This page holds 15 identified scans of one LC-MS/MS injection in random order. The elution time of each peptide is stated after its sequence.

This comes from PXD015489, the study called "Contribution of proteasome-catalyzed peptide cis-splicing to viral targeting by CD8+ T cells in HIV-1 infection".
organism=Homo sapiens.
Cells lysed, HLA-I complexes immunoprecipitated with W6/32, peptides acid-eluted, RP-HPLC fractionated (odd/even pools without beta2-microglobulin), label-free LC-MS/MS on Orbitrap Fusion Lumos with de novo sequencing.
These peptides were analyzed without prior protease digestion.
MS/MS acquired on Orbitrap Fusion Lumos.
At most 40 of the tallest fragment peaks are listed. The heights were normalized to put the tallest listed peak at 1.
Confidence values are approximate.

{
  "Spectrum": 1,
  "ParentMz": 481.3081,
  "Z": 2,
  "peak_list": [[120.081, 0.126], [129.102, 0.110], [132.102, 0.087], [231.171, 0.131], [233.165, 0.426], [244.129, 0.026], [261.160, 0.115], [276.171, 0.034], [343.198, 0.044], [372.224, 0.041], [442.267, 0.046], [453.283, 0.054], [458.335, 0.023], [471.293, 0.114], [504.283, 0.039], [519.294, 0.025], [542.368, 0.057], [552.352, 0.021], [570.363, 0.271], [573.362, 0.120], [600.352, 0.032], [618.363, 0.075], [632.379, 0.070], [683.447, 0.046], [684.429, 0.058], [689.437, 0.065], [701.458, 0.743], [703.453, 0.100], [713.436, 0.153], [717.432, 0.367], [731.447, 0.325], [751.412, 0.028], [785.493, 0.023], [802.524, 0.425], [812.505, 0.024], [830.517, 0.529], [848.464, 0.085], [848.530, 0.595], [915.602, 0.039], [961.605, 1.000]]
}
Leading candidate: LFKDKVVL (90%) / IFKDKVVL (10%)
These differ only by I and L, which have the same mass.
Assignments (top candidate):
961.605	parent
701.458	y6
848.530	y7
830.517	b7
233.165	a2
802.524	a7
731.447	b6
713.436	b6-H2O
231.171	y2
120.081	immonium F
573.362	y5
261.160	b2
471.293	internal-KDKV
703.453	a6
132.102	y1
632.379	b5
684.429	y6-NH3
442.267	internal-DKVV
683.447	y6-H2O
343.198	internal-DKV
372.224	internal-KDK
504.283	b4
276.171	internal-FK
244.129	b4-NH3²⁺
519.294	internal-FKDK
812.505	b7-H2O
458.335	y4
Elution time: 39.9 minutes

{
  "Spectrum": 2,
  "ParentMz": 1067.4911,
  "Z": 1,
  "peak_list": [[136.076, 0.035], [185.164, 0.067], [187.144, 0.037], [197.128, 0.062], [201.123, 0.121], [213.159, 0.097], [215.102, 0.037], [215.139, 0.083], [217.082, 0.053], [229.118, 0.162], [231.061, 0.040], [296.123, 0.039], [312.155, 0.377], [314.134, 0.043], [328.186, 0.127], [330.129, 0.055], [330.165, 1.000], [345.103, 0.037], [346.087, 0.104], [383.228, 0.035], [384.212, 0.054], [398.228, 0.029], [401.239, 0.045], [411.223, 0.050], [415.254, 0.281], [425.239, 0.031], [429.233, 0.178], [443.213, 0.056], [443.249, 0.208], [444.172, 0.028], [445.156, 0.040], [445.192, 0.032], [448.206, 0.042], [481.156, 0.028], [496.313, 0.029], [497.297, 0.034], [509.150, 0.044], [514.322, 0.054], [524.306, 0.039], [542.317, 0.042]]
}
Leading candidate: LTDLVDDNY (99%)
Assignments:
330.165	b3
415.254	a4
443.249	b4
429.233	internal-TDLV
328.186	internal-DLV
215.139	b2
443.213	internal-DLVD
330.129	internal-VDD
514.322	a5
509.150	y4-NH3
542.317	b5
524.306	b5-H2O
296.123	y2
187.144	a2
345.103	internal-DDN
136.076	immonium Y
425.239	b4-H2O
444.172	internal-VDDN
Elution time: 57.9 minutes

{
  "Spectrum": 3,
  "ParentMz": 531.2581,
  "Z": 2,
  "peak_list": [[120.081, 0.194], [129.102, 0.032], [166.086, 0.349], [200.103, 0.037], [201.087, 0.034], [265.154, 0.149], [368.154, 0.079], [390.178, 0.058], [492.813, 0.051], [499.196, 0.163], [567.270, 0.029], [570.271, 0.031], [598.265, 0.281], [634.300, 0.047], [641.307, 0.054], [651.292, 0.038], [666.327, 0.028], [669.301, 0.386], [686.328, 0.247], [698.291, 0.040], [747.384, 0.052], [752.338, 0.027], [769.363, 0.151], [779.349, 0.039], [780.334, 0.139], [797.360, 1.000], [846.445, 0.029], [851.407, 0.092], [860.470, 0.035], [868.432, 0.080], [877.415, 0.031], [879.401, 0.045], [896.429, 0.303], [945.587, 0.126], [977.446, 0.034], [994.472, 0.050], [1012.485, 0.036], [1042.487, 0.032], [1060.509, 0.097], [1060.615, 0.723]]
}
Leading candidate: TEHMVAQVF (99%)
Assignments:
797.360	b7
669.301	b6
166.086	y1
896.429	b8
598.265	b5
120.081	immonium F
499.196	b4
769.363	a7
265.154	y2
780.334	b7-NH3
868.432	a8
368.154	b3
390.178	b7-H2O²⁺
641.307	a6
879.401	b8-NH3
779.349	b7-H2O
651.292	b6-H2O
200.103	internal-AQ
570.271	a5
Elution time: 46.6 minutes

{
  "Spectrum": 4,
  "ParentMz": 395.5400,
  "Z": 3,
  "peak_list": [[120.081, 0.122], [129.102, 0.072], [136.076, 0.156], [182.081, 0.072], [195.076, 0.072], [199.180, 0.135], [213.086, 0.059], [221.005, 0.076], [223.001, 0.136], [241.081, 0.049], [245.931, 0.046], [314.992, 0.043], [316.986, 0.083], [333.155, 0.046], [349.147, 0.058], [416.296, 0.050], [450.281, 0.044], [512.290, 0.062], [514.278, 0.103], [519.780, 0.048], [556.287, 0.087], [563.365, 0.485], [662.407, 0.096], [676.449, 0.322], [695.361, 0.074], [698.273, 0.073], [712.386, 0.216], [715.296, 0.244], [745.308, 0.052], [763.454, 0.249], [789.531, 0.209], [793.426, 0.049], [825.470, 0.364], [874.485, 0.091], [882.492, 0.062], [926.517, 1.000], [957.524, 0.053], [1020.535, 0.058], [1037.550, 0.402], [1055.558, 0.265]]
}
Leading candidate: EETLRARFY (99%)
Assignments:
926.517	y7
1037.550	y8-H2O
825.470	y6
1055.558	y8
712.386	y5
136.076	immonium Y
120.081	immonium F
556.287	y4
695.361	y5-NH3
182.081	y1
241.081	b2-H2O
Elution time: 36.9 minutes

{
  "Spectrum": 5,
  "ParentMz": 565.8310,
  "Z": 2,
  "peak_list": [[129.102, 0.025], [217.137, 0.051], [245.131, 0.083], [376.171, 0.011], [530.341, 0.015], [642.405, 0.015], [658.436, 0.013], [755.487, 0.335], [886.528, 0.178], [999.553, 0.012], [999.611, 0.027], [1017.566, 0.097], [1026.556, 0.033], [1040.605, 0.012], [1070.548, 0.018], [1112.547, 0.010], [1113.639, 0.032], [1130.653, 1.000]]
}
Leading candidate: MLMPKKNRI (99%)
Assignments:
1130.653	parent
755.487	y6
886.528	y7
245.131	b2
217.137	a2
999.611	y8
530.341	y4
658.436	y5
999.553	b8
376.171	b3
Elution time: 26.6 minutes

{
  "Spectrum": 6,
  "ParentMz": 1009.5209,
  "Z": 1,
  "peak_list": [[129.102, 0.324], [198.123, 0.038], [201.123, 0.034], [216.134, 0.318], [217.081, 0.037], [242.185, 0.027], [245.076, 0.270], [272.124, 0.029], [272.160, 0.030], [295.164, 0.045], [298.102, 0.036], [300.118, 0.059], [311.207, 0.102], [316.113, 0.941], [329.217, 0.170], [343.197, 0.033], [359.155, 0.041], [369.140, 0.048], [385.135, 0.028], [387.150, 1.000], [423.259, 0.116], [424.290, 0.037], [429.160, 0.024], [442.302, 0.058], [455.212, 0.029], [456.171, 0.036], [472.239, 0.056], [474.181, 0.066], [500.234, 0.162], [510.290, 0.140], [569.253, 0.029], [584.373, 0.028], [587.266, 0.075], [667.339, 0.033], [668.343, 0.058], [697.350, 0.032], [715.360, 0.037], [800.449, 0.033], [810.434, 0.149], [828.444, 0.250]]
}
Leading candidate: DEAAISKLY (99%)
Assignments:
387.150	b4
316.113	b3
216.134	internal-SK
245.076	b2
828.444	b8
329.217	internal-ISK
500.234	b5
810.434	b8-H2O
510.290	y4
423.259	y3
311.207	internal-ISK-H2O
587.266	b6
442.302	internal-ISKL
472.239	a5
369.140	b4-H2O
295.164	y2
359.155	a4
198.123	internal-SK-H2O
715.360	b7
217.081	a2
201.123	internal-IS
343.197	internal-AAIS
800.449	a8
697.350	b7-H2O
272.160	internal-AIS
569.253	b6-H2O
272.124	internal-EAA
242.185	internal-KL
Elution time: 49.8 minutes

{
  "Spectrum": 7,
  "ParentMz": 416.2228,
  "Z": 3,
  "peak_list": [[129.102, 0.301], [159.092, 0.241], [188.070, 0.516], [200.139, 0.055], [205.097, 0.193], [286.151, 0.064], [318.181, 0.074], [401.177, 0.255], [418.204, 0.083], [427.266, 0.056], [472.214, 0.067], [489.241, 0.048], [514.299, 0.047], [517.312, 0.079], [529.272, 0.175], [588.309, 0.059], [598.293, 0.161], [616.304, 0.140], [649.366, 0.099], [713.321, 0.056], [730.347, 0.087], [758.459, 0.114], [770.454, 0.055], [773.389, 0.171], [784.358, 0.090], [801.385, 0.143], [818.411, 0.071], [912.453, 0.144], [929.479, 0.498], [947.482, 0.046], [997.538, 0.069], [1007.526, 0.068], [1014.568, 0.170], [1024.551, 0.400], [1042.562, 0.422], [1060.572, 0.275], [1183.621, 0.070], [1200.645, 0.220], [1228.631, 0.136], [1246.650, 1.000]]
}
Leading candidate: REDKSNAKLW (99%)
Assignments:
1246.650	parent
929.479	b8
1042.562	b9
1024.551	b9-H2O
401.177	b3
159.092	immonium W
205.097	y1
529.272	b4
773.389	a7
1014.568	a9
598.293	b5-H2O
912.453	b8-NH3
801.385	b7
616.304	b5
784.358	b7-NH3
730.347	b6
517.312	y4
318.181	y2
286.151	b2
588.309	a5
427.266	internal-NAKL
713.321	b6-NH3
200.139	internal-AK
Elution time: 27.4 minutes

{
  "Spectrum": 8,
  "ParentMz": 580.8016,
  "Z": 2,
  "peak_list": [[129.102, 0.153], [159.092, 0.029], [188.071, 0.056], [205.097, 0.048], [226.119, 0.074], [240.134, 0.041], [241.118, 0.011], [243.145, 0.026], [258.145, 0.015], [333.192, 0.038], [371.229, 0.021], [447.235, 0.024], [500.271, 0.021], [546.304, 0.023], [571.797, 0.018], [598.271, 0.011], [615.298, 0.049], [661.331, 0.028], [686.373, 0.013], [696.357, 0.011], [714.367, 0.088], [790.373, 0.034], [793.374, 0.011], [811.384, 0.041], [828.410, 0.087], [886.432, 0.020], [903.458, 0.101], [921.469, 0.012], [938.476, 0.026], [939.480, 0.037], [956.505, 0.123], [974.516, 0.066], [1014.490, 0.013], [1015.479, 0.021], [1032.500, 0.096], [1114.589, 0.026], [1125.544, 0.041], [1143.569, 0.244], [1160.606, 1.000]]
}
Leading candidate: KELEDVNKW (99%)
Assignments:
956.505	b8
903.458	y7
1032.500	y8
714.367	b6
828.410	b7
615.298	b5
205.097	y1
240.134	b2-H2O
811.384	b7-NH3
333.192	y2
939.480	b8-NH3
790.373	y6
159.092	immonium W
661.331	y5
447.235	y3
546.304	y4
371.229	b3
1015.479	y8-NH3
500.271	b4
886.432	y7-NH3
571.797	parent-H2O²⁺
258.145	b2
686.373	a6
1014.490	y8-H2O
241.118	b2-NH3
598.271	b5-NH3
696.357	b6-H2O
Elution time: 33.5 minutes

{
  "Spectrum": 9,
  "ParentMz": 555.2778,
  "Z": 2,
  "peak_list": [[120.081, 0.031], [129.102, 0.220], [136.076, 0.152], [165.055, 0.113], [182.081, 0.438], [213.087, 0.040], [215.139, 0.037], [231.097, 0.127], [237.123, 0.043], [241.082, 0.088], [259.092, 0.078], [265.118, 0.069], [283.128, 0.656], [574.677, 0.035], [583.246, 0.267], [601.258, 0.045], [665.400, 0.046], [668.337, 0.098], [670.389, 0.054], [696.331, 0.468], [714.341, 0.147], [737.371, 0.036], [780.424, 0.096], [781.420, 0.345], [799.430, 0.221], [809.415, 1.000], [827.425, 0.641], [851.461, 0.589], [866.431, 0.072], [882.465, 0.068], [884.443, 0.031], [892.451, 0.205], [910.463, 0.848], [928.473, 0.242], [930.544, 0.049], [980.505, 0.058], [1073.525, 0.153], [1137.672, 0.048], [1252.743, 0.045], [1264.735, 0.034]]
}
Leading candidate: EEADRLITY (99%)
Assignments:
809.415	b7-H2O
910.463	b8-H2O
283.128	y2
827.425	b7
851.461	y7
696.331	b6-H2O
182.081	y1
583.246	b5-H2O
928.473	b8
799.430	a7
136.076	immonium Y
714.341	b6
231.097	a2
780.424	y6
241.082	b2-H2O
259.092	b2
265.118	y2-H2O
980.505	y8
665.400	y5
601.258	b5
215.139	internal-IT
Elution time: 45.9 minutes

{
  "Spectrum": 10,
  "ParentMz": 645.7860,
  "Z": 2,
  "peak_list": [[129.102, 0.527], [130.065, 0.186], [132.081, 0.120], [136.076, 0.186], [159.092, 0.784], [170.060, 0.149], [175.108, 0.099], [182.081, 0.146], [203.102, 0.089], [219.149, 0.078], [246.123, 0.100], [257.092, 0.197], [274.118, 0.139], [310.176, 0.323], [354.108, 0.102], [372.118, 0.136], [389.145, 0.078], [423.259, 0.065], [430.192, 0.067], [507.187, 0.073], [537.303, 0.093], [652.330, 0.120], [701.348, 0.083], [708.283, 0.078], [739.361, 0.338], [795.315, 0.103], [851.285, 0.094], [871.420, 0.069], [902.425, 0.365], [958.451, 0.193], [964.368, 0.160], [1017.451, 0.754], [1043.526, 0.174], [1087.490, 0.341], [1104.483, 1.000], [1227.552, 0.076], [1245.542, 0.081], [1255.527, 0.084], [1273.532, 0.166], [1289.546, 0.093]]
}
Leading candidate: WSDYSDNLKY (99%)
Assignments:
1104.483	y9
159.092	immonium W
1017.451	y8
902.425	y7
739.361	y6
310.176	y2
136.076	immonium Y
964.368	b8-NH3
182.081	y1
274.118	b2
652.330	y5
246.123	a2
851.285	b7-NH3
537.303	y4
389.145	b3
430.192	internal-SDNL
423.259	y3
Elution time: 48.3 minutes

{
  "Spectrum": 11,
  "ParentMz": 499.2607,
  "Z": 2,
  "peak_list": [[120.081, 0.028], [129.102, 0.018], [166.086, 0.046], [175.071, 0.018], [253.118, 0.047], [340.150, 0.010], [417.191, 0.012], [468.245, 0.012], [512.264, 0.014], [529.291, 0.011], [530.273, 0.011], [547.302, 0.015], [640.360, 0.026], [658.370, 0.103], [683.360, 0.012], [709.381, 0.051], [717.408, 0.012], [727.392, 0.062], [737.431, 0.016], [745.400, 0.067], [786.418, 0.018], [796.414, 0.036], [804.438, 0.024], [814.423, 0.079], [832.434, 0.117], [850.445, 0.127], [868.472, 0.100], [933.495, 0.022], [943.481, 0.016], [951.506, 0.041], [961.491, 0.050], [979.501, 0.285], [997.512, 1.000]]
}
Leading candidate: EMRLKSSF (99%)
Assignments:
997.512	parent
832.434	b7
658.370	b5
868.472	y7
814.423	b7-H2O
745.400	b6
727.392	b6-H2O
253.118	y2
166.086	y1
120.081	immonium F
640.360	b5-H2O
804.438	a7
737.431	y6
512.264	b4-H2O
417.191	b3
717.408	a6
468.245	y4
530.273	b4
340.150	y3
Elution time: 32.6 minutes

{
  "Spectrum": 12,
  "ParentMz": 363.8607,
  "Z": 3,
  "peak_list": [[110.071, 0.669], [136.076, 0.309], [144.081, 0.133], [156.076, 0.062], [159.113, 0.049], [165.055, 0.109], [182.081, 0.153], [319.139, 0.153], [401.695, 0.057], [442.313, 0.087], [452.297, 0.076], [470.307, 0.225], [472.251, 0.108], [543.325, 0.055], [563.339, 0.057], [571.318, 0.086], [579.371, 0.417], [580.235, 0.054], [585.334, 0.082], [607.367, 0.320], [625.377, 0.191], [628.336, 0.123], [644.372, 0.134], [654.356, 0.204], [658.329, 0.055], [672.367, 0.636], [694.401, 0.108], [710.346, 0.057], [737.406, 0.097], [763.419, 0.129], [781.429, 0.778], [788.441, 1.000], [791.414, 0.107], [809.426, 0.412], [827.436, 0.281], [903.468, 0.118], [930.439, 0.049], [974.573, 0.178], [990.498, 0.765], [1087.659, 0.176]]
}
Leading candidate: VSDLRVTHY (99%)
Assignments:
788.441	y6
990.498	y8
110.071	immonium H
136.076	immonium Y
470.307	internal-LRVT
182.081	y1
319.139	y2
903.468	y7
472.251	internal-SDLR
571.318	b5
658.329	y5-NH3
543.325	a5
159.113	a2
Elution time: 30.1 minutes

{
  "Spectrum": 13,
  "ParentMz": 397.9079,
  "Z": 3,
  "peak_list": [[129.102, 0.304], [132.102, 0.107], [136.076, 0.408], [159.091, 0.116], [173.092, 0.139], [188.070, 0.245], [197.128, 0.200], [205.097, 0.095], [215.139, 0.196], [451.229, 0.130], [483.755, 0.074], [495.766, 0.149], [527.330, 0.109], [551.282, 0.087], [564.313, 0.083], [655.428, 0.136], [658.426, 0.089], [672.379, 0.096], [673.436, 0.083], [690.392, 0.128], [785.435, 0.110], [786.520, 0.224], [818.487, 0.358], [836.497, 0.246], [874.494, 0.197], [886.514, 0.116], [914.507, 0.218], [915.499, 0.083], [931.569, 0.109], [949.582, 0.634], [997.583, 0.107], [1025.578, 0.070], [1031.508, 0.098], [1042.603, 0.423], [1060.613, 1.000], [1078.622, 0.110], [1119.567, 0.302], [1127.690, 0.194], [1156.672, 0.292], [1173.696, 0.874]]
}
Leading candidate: ELYKRLEKL (99%)
Assignments:
1060.613	b8
949.582	y7
1042.603	b8-H2O
136.076	immonium Y
786.520	y6
914.507	b7-H2O
215.139	a2
690.392	b5
931.569	y7-H2O
527.330	internal-KRLE
132.102	y1
672.379	b5-H2O
658.426	y5
915.499	b7-NH3
Elution time: 33.4 minutes

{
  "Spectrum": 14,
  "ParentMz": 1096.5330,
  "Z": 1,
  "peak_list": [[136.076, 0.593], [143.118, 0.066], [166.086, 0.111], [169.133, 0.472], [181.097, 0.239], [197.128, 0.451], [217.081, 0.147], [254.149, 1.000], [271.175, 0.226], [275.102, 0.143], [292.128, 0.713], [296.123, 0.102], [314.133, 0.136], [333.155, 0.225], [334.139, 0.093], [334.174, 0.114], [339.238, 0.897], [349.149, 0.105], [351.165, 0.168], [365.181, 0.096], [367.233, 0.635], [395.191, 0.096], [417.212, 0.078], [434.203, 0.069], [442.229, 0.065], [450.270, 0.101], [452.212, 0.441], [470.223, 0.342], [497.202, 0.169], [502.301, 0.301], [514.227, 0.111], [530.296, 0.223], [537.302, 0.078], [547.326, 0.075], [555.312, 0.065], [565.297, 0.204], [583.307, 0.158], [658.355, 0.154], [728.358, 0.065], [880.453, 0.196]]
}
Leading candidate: SEPVGIYQGF (99%)
Assignments:
254.149	internal-PVG
367.233	internal-PVGI
136.076	immonium Y
452.212	b5-H2O
470.223	b5
333.155	y3-H2O
530.296	internal-PVGIY
565.297	b6-H2O
880.453	y8
351.165	y3
583.307	b6
658.355	internal-PVGIYQ
217.081	b2
314.133	b3
334.174	internal-GIY
166.086	y1
514.227	y4
349.149	internal-YQG
442.229	a5
728.358	b7-H2O
555.312	a6
Elution time: 65.9 minutes

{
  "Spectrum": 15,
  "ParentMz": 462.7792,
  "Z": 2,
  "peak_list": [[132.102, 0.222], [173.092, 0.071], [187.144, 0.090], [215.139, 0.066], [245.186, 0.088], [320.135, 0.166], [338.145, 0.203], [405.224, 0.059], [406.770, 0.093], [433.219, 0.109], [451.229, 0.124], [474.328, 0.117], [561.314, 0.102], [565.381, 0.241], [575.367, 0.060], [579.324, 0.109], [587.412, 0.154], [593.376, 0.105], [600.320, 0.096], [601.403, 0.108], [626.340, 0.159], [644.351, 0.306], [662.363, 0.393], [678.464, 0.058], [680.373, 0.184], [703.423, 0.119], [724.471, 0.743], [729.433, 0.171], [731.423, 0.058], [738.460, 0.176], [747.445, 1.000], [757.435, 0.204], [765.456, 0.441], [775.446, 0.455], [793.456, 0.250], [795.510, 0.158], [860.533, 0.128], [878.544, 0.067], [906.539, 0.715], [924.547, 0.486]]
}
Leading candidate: EAHLKTIL (99%)
Assignments:
724.471	y6
924.547	parent
775.446	b7-H2O
765.456	a7
662.363	b6-H2O
793.456	b7
132.102	y1
338.145	b3
680.373	b6
320.135	b3-H2O
795.510	y7
587.412	y5
451.229	b4
474.328	y4
579.324	b5
433.219	b4-H2O
561.314	b5-H2O
187.144	internal-TI-CO
245.186	y2
173.092	a2
215.139	internal-TI
Elution time: 34.7 minutes